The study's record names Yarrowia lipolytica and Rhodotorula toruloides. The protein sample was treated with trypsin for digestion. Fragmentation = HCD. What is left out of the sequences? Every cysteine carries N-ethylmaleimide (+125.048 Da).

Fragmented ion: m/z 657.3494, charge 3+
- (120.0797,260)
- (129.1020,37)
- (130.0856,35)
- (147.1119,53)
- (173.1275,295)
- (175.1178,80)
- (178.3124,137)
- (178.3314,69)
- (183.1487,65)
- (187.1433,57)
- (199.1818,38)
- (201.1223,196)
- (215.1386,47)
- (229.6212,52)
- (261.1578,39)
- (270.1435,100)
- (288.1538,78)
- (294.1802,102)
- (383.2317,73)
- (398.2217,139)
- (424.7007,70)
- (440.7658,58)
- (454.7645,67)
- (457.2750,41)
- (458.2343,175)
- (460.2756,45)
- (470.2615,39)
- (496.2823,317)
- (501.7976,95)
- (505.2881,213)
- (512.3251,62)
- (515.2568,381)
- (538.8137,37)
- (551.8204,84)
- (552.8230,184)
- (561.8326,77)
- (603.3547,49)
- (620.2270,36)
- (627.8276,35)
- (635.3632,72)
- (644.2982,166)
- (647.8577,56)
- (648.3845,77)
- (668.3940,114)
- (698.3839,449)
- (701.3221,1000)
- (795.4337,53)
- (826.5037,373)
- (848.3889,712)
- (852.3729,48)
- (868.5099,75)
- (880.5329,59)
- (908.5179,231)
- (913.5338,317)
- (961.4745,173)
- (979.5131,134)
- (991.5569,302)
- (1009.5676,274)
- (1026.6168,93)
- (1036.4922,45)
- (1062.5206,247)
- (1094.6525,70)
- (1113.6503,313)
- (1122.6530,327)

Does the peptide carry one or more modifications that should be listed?
No modification to report.

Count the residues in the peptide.
Peptide length = 18 residues.

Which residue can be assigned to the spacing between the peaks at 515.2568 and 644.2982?
Spacing 129.0414 -> glutamate (E), residue mass 129.0426.

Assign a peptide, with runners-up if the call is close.
LRELGEPITLFGEGPADR, 0.99

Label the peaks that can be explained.
y7 701.3221, y8 848.3889, b6 698.3839, y5 515.2568, b10 1122.6530, b9-H2O++ 496.2823, b9-H2O 991.5569, b9 1009.5676, F immonium 120.0797, y10 1062.5206, b8 908.5179, b9++ 505.2881, b10-H2O++ 552.8230, y4 458.2343, y9 961.4745, y6 644.2982, b7++ 398.2217, y1 175.1178, b10++ 561.8326, b11++ 635.3632, a10 1094.6525, y8++ 424.7007, b8++ 454.7645, int(IT-CO) 187.1433, b7 795.4337, y4++ 229.6212, int(IT) 215.1386, int(LF) 261.1578, y12-H2O++ 627.8276
Probable co-eluting peptide: SLSLSPQVLIEK/2 at m/z 657.39, with y1 147.1119, b2 201.1223, b3 288.1538, y7 826.5037, y8 913.5338, y9 1026.6168, y10 1113.6503